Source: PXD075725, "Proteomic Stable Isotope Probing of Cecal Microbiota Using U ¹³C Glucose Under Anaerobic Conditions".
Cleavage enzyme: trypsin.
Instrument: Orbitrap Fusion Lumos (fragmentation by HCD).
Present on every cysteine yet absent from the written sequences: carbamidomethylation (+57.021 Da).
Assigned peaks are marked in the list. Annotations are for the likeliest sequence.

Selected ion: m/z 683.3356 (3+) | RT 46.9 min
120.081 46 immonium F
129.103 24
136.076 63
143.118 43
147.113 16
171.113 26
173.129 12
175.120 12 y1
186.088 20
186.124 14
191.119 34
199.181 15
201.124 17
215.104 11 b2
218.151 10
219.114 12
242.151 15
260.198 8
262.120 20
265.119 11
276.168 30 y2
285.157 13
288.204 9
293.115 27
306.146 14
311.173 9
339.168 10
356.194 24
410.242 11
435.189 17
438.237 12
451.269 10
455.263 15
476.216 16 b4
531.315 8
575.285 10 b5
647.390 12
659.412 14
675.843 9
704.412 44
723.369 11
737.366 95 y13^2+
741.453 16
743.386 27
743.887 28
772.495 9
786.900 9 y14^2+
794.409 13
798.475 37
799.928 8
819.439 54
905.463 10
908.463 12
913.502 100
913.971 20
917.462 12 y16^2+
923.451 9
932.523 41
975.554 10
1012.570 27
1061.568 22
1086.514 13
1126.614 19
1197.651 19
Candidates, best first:
1. VDFNVPLDENGKITDDTR [0.90]
Elemental formula: C87H138N24O33
Calculated monoisotopic mass: 2046.9858 Da
Share of listed intensity explained: 18%
Bond coverage: 5 of 17
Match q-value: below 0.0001
Looks chimeric with: AAYELDGPVYIR [z=2] - y2 288.204 | b3 306.146 | b4 435.189 | y3 451.269 | y5 647.390 | y6 704.412 | y7 819.439 | y8 932.523 | y9 1061.568